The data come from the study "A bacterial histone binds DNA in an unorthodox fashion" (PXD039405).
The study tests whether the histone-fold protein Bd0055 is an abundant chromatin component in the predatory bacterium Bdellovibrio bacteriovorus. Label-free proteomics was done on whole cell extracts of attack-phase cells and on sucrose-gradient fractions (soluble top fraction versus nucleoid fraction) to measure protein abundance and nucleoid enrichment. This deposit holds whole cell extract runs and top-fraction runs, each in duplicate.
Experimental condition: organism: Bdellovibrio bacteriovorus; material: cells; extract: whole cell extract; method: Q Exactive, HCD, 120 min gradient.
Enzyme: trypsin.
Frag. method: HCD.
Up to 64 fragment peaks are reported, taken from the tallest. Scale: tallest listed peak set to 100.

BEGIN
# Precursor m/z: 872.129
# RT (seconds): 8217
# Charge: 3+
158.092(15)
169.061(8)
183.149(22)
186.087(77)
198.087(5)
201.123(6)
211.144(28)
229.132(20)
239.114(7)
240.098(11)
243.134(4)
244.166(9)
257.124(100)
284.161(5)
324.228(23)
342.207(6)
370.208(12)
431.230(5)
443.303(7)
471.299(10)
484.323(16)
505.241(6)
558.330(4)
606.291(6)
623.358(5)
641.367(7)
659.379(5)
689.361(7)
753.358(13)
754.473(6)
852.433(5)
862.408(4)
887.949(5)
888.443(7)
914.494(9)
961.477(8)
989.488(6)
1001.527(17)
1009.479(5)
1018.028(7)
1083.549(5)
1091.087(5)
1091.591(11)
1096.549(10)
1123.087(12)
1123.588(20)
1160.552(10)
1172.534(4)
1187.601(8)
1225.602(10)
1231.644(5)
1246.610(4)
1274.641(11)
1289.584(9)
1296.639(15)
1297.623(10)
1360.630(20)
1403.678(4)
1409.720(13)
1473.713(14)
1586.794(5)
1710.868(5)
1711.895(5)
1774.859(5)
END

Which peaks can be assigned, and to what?
b(3) 257.124
b(2) 186.087
LP internal 211.144
LPI internal 324.228
LP-28 internal 183.149
y(20)^2+ 13C 1123.588
a(3) 229.132
y(12) 1360.630
a(2) 158.092
y(12)-64 1296.639
y(13) 1473.713
y(6) 753.358
y(13)-64 1409.720
y(20)^2+ 1123.087
b(4) 370.208
y(20)-64^2+ 13C 1091.591
b(3)-17 240.098
PILF internal 471.299
y(11)-64 1225.602
y(10) 1160.552
y(10)-64 1096.549
y(2) 244.166
y(11) 1289.584
y(17)^2+ 961.477
b(2)-17 169.061
y(6)-64 689.361
y(16)^2+ 13C 888.443
y(18)^2+ 1018.028
b(3)-18 239.114
y(5) 606.291
y(4) 505.241
y(8) 989.488
y(20)-64^2+ 1091.087
PILFST internal 659.379
y(14) 1586.794
y(7) 852.433
y(16)^2+ 887.949
PILFS internal 558.330

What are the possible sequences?
NAALPILFSTLLAEGNHVFTNM(ox)PK
Estimated confidence: confident

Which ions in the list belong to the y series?
y2, y4, y5, y6, y7, y8, y10, y11, y12, y13, y14, y16, y17, y18 and y20.

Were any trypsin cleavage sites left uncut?
Missed sites: 0.